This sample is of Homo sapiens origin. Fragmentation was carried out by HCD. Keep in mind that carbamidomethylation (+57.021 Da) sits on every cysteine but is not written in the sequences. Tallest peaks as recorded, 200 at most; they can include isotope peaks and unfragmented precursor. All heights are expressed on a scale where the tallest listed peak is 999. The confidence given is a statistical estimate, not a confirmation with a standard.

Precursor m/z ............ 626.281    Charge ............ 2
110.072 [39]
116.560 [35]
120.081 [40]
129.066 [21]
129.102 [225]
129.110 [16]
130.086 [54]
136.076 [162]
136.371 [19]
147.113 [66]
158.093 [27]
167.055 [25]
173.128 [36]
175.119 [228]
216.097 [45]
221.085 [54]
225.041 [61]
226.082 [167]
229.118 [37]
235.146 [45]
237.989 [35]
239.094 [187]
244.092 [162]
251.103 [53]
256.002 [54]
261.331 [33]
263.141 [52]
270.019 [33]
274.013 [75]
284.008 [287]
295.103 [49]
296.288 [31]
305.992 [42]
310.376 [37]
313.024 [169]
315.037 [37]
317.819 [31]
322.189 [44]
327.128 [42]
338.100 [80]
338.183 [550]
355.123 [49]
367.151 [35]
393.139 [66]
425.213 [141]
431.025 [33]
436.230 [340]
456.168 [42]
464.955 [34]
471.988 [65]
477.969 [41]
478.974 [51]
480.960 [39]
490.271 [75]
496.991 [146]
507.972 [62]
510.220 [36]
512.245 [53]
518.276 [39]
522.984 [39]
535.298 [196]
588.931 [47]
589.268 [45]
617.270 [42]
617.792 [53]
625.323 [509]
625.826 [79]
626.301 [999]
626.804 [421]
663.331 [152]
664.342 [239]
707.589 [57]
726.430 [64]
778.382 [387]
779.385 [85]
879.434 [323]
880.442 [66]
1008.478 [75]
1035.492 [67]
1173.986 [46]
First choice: ENETNEVNFR (prob. 0.99)
Modified residues: none; Elemental formula: C51H78N16O21; Bonds covered: 8 of 9; From protein: Elongin-C (ELOC, Q15369); Position in protein: 54-63; Protein's organism: Homo sapiens; Stretches of unproven order: E1-N2
Interpreted peaks: 175.12 [y(1)], 322.19 [y(2)], 436.23 [y(3)], 535.30 [y(4)], 664.34 [y(5)], 778.38 [y(6)], 879.43 [y(7)], 1008.48 [y(8)], 244.09 [b(2)], 158.09 [y(1)-NH3], 518.28 [y(4)-NH3], 226.08 [b(2)-H2O], 355.12 [b(3)-H2O], 456.17 [b(4)-H2O], 216.10 [a(2)], 617.27 [p-H2O 2+], 120.08 [imm(F)], 779.39 [y(6) isotope], 880.44 [y(7) isotope]